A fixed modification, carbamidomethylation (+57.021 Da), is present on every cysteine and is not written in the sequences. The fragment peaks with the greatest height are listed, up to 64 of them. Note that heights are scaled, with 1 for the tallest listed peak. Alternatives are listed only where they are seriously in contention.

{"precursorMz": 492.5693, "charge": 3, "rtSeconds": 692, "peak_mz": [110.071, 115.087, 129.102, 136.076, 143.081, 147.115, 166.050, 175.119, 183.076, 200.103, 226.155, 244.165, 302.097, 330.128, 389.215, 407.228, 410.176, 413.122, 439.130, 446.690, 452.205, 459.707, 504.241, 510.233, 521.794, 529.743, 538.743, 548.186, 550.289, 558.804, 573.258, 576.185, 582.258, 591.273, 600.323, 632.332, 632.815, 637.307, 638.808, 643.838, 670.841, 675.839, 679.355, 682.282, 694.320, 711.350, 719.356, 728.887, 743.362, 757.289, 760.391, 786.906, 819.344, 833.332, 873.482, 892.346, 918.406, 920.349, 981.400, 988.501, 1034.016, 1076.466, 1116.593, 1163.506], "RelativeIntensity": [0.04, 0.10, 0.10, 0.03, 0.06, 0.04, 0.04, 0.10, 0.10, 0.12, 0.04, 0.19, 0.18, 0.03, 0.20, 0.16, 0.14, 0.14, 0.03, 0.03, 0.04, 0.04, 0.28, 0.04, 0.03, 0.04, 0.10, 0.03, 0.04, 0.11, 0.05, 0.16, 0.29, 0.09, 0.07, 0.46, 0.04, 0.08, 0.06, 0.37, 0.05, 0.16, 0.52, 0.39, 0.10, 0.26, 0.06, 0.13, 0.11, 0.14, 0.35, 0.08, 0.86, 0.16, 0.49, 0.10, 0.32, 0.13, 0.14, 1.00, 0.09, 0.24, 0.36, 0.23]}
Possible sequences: {"AQLSGTVHCDYPK": 0.99}
Precursor error: -0.9 ppm | Share of listed intensity explained: 42% | Bond coverage: 10 of 12 | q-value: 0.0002 | Residues whose order the peaks leave open: A1-Q2, C9-D10
Ions assigned: immonium H at 110.071, y1-H2O+ at 129.102, immonium Y at 136.076, y1+ at 147.115, b2-NH3+ at 183.076, b2+ at 200.103, y2-H2O+ at 226.155, y2+ at 244.165, y3-H2O+ at 389.215, y3+ at 407.228, y6++ at 410.176, int HCD at 413.122, int CDY at 439.130, y7++ at 459.707, y4-H2O+ at 504.241, y8++ at 510.233, y9-H2O++ at 529.743, y9++ at 538.743, y10-H2O++ at 573.258, int HCDY at 576.185, y10++ at 582.258, y11++ at 638.808, y5+ at 682.282, y12-NH3++ at 694.320, y6+ at 819.344, y7+ at 918.406, y9+ at 1076.466, y10+ at 1163.506

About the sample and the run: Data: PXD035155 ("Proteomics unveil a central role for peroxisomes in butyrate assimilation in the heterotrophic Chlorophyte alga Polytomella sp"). Material from Polytomella sp. SAG 198.80 was analysed. Sample details: strain: SAG 198.80; material: cells; medium: HBP medium with butyrate (1 gC/L); time: exponential growth phase. Proteins were digested with trypsin. Data were collected on Q Exactive HF.